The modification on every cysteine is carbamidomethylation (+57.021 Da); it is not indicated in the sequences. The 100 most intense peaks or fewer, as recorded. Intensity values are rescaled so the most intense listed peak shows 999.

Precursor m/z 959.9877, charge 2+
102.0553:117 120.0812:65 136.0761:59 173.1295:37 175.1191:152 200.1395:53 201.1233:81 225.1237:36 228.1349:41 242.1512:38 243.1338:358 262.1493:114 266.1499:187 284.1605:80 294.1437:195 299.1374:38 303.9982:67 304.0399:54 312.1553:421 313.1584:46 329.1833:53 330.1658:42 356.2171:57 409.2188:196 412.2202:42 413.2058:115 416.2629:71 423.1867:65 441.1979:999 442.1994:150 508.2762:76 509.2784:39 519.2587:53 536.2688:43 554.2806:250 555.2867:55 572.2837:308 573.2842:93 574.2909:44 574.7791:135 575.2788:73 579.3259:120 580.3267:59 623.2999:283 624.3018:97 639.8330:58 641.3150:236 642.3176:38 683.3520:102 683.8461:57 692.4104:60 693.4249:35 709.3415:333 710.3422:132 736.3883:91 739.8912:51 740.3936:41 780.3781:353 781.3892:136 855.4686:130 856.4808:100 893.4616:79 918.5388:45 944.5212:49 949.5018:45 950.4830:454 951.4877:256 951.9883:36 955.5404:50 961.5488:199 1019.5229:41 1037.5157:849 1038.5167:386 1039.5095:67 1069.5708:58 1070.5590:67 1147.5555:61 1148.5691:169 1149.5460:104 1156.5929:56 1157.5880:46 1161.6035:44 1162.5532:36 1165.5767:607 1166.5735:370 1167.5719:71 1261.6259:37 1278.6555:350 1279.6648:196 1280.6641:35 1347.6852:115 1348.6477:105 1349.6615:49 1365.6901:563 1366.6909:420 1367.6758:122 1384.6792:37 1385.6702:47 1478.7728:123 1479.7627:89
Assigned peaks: y1 175.12, y2 262.15, y3 409.22, y4 572.28, y5 709.34, y6 780.38, y7 893.46, y8 950.48, y9 1037.52, y9²⁺ 519.26, y10 1165.58, y11 1278.66, y11²⁺ 639.83, y12 1365.69, y12²⁺ 683.35, y13 1478.77, y13²⁺ 739.89, b3 312.16, b4 441.20, b5 554.28, b6 641.32, b13 1347.69, y10-H2O 1147.56, y10-NH3²⁺ 574.78, y11-NH3 1261.63, b3-H2O 294.14, b4-H2O 423.19, b5-H2O 536.27, b6-H2O 623.30, b7-H2O 736.39, a3 284.16, a4 413.21, internal-SL-CO 173.13, internal-SL 201.12, internal-LE-H2O 225.12, internal-LQ 242.15, internal-LE 243.13, internal-SLQ 329.18, internal-SLE 330.17, internal-LEL 356.22, immonium E 102.06, immonium F 120.08, immonium Y 136.08, b3 iso1 313.16, b4 iso1 442.20, b5 iso1 555.29, y4 iso1 573.28, y4 iso2 574.29, y10-NH3²⁺ iso1 575.28, b6-H2O iso1 624.30, b6 iso1 642.32, y5 iso1 710.34, y13²⁺ iso1 740.39, y8 iso1 951.49, y9 iso1 1038.52, y10 iso1 1166.57, y10 iso2 1167.57, y11 iso1 1279.66, y11 iso2 1280.66, y12 iso1 1366.69
Best candidate: [-17.0265]-QSLELSLQSGLAHYFSR, firm
Calculated mass: 1917.9585 Da
Bonds covered: 14 of 16
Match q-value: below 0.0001
Neutral mass: 1917.961 Da
Order not shown by the fragments: Q1-L3

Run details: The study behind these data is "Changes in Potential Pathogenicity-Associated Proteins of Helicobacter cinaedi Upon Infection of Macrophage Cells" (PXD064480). The specimen is from Helicobacter cinaedi CCUG 18818 = ATCC BAA-847. Experimental condition: strain: ATCC BAA-847. Enzyme used for proteolysis: trypsin. Mass spectrometer used: Q Exactive HF.